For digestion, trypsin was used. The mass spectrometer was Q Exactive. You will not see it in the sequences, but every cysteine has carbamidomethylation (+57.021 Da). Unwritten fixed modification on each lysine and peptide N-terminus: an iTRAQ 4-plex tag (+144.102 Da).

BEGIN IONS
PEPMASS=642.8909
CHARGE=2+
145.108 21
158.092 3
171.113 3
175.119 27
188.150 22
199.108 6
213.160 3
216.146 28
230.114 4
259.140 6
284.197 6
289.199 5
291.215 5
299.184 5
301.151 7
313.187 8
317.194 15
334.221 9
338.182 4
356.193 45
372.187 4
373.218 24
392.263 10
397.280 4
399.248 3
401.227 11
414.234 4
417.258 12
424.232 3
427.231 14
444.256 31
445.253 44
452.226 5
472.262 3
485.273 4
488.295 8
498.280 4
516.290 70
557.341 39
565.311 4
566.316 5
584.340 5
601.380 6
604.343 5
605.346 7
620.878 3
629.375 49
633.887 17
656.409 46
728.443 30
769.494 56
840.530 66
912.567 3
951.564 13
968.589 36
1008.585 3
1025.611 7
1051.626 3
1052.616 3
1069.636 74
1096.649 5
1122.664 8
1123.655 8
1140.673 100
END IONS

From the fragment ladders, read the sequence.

The neutral mass calculated from the precursor m/z 642.8909 and charge 2+ is 1283.767 Da.

Take water plus a proton (19.018) as the start and read the y series from the C-terminus:
y1 175.119: +156.101 = R
y3 373.218: +198.099 = a gap (could be P + T, in either order)
y4 444.256: +71.038 = A
y5 557.341: +113.085 = L/I
y6 656.409: +99.068 = V
y7 769.494: +113.085 = L/I
y8 840.530: +71.036 = A
y9 968.589: +128.059 = Q
y10 1069.636: +101.047 = T
Gap from the last y ion to MH+: 215.14 = A with the terminal +144.10

Start at 1.007 (a proton) and follow the b series from the N-terminus:
b1 216.146: +215.139 = A with the terminal +144.10
b2 317.194: +101.048 = T
b3 445.253: +128.059 = Q
b4 516.290: +71.037 = A
b5 629.375: +113.085 = L/I
b6 728.443: +99.068 = V
b8 912.567: +184.124 = a gap (could be A + L/I, in either order)
Final b -> MH+ less water: 354.20 = a gap that this step does not resolve

Combined: ATQALVLA[198.099 Da]R. These steps give only the mass of each gap. I and L are not distinguished.

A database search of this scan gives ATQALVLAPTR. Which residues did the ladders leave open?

Gap 198.099 -> PT (198.100)
Its calculated mass is 1283.768 Da, and the precursor gives 1283.767.

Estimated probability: 0.99
Fragment matches: intact tag (145.11), y1-NH3 (158.09), internal PT-CO (171.11), y1 (175.12), a1 (188.15), internal PT (199.11), internal LV (213.16), b1 (216.15), internal TQ (230.11), y2-NH3 (259.14), internal ALV (284.20), a2 (289.20), b2-H2O (299.18), internal TQA (301.15), internal QAL (313.19), b2 (317.19), y3-NH3 (356.19), y3 (373.22), internal ALVL (397.28), internal TQAL (414.23), a3 (417.26), y4-NH3 (427.23), y4 (444.26), b3 (445.25), a4 (488.30), b4-H2O (498.28), b4 (516.29), y5 (557.34), a5 (601.38), b5 (629.38), precursor-H2O²⁺ (633.89), y6 (656.41), b6 (728.44), y7 (769.49), y8 (840.53), b8 (912.57), y9-NH3 (951.56), y9 (968.59), y10-H2O (1051.63), y10-NH3 (1052.62), y10 (1069.64)